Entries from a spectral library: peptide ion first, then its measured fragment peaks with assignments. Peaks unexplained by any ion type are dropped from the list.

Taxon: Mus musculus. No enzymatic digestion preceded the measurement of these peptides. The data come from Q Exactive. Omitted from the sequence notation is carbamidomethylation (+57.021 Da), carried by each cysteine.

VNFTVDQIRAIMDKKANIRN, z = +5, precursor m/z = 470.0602
101.070 | 43 <Imm-Q>
120.081 | 592 <Imm-F>
173.128 | 202 <int. TV-CO>
197.092 | 83 <b2-NH3>
201.123 | 79 <int. TV>
221.128 | 106 <int. FT-CO>
249.122 | 47 <int. FT>
516.287 | 79 <y4>
570.298 | 51 <y5-NH3>
587.325 | 357 <y5>
698.391 | 85 <y6-NH3>
715.416 | 329 <y6>
826.485 | 155 <y7-NH3>
843.501 | 464 <y7>
1089.583 | 70 <y9>
1542.893 | 91 <y13>
1653.914 | 140 <y14-NH3>
1670.936 | 296 <y14>
1768.928 | 62 <y15-NH3>
1785.966 | 967 <y15>
1868.018 | 195 <y16-NH3>
1885.036 | 999 <y16>
1968.062 | 185 <y17-H2O>
1986.084 | 796 <y17>
Confidence: confident, 99%